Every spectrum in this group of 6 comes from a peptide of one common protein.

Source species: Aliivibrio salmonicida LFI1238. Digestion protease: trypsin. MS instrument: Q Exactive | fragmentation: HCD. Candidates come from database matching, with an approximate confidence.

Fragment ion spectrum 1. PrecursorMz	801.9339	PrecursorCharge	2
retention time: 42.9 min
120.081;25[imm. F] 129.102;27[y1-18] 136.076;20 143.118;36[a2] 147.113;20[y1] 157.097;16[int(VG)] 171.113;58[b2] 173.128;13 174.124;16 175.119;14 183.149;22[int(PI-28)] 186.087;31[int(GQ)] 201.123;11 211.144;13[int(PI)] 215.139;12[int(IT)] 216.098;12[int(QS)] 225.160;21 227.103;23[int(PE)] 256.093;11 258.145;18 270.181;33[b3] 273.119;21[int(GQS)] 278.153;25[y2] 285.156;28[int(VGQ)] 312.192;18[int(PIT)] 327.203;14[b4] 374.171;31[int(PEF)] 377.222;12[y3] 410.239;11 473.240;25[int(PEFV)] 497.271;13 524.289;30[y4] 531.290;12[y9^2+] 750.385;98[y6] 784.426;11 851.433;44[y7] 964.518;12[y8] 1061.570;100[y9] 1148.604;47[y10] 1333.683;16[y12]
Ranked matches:
#1 GLVGQSPITPEFVMK, probability 99%

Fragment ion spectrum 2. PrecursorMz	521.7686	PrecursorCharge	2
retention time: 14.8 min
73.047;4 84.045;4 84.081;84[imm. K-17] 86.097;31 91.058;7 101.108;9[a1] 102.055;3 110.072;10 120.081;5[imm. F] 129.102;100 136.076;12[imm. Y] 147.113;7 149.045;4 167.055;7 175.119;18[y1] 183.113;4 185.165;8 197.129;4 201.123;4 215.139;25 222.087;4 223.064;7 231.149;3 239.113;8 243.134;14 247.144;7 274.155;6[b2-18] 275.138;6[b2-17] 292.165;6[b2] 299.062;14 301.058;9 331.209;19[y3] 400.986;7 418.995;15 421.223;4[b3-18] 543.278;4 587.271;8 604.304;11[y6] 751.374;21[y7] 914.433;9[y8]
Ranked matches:
#1 KYFGTDGVR, probability 99%

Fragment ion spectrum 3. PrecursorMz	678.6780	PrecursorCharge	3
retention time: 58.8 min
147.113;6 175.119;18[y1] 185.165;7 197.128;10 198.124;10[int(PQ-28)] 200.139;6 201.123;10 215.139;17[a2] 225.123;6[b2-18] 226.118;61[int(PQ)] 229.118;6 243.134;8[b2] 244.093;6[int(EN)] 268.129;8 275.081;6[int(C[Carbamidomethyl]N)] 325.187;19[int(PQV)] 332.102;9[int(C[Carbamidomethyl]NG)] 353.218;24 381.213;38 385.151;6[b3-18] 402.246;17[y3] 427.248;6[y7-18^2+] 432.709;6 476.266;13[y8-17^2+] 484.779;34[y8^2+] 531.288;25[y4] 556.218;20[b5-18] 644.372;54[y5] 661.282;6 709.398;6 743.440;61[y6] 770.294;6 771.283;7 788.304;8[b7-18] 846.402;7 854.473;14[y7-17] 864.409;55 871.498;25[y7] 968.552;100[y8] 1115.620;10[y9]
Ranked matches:
#1 ELC[Carbamidomethyl]NGMTLFPQVLENIR, probability 99%

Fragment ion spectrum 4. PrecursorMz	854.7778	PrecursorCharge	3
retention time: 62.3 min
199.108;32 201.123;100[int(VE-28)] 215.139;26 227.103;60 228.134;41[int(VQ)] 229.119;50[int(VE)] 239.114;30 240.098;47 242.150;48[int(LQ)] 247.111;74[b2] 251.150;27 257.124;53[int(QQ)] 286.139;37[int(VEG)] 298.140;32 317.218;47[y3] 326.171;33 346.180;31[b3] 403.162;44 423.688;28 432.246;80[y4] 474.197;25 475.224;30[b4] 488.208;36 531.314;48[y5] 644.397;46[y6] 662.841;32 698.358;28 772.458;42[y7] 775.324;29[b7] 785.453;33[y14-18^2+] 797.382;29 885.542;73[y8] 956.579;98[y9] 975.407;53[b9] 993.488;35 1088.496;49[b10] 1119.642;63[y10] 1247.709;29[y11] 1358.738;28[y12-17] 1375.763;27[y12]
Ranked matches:
#1 VM[Oxidation]VEGENAELVQQYALQIVDAVK, probability 99%

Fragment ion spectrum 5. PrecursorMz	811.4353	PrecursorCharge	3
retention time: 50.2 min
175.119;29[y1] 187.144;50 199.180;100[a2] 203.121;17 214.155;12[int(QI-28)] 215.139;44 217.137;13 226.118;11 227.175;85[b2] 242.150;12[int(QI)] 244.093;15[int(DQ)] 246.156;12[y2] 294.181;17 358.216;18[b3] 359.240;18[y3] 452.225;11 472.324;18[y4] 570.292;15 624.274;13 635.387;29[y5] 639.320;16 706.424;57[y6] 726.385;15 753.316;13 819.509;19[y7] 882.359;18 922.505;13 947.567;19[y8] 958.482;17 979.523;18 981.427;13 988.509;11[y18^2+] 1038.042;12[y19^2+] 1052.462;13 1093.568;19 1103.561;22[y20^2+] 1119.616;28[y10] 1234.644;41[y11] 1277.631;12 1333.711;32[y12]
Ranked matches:
#1 IIMVDDLGNKVDGDQIAYIIAR, probability 99%

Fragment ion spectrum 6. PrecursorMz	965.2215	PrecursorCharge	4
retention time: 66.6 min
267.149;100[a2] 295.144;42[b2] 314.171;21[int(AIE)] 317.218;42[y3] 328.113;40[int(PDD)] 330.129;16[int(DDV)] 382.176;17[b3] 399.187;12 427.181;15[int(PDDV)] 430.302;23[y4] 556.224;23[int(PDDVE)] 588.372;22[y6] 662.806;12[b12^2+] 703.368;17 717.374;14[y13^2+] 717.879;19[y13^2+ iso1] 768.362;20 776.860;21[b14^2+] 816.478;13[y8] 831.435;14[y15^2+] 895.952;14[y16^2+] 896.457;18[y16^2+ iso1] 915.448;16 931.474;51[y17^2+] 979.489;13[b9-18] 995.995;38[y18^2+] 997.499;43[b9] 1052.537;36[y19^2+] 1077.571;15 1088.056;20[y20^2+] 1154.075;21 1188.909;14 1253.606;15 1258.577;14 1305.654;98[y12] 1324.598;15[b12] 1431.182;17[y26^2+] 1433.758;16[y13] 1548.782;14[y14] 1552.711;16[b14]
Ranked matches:
#1 FFSSEGTKLPDDVEMAIEAELDKPMTC[Carbamidomethyl]VESALLGK, probability 99%

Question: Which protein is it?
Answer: Phosphoglucosamine mutase (glmM, B6END8).

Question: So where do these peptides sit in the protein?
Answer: KYFGTDGVR (5-13), GLVGQSPITPEFVMK (14-28), FFSSEGTKLPDDVEMAIEAELDKPMTCVESALLGK (113-147), IIMVDDLGNKVDGDQIAYIIAR (247-268), ELCNGMTLFPQVLENIR (361-377), VMVEGENAELVQQYALQIVDAVK (420-442).

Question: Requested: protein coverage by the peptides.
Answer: Sequence coverage: 121/445 residues, 27%.